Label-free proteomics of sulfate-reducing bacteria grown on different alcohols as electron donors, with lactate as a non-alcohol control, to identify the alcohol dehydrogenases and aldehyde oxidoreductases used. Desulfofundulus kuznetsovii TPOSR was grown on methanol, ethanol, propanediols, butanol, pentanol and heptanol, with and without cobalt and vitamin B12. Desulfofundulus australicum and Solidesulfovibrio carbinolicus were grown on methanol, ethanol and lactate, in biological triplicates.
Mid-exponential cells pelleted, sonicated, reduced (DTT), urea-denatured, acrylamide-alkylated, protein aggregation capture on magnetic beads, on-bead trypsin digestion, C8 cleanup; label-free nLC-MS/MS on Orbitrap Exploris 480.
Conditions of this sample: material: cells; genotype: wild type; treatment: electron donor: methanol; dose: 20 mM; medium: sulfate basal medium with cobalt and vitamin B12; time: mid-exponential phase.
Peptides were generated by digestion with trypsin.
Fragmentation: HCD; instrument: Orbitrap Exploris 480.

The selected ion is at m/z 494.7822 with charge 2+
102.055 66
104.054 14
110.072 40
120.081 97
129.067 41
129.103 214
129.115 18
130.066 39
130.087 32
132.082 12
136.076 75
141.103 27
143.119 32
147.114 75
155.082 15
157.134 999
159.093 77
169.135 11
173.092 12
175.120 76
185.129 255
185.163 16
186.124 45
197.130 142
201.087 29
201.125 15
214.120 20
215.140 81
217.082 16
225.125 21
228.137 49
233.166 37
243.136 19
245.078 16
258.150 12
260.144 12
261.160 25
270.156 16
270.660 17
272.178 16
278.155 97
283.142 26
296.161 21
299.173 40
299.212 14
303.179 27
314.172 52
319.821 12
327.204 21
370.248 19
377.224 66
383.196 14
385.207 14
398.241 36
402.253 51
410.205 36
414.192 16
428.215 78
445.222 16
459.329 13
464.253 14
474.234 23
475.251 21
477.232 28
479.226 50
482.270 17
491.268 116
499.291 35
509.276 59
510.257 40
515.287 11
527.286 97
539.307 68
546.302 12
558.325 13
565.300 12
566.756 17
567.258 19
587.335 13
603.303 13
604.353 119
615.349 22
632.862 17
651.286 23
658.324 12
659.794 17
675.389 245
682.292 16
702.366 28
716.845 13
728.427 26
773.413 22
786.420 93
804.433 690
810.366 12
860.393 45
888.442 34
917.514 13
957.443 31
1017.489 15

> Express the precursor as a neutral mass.
Taking the proton mass 1.00728 off the m/z and then multiplying by 2 gives 987.550 Da.

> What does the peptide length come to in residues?
The peptide is 9 residues long.

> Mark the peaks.
102.055 imm(E), 104.054 imm(M), 129.103 y1-18, 130.087 y1-17, 147.114 y1, 157.134 a2, 173.092 int(EA-28), 185.129 b2, 186.124 int(NV-28), 201.087 int(EA), 214.120 int(NV), 215.140 int(IE-28), 225.125 int(IE-18), 228.137 int(LN), 243.136 int(IE), 260.144 y2-18, 278.155 y2, 296.161 b3-18, 299.173 int(ALN), 314.172 b3, 327.204 int(LNV), 377.224 y3, 385.207 b4, 398.241 int(ALNV), 428.215 int(EALN), 491.268 y4, 604.353 y5, 675.389 y6, 786.420 y7-18, 804.433 y7, 917.514 y8

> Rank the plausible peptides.
AIEALNVMK
Conf.: firm
Close rivals: none close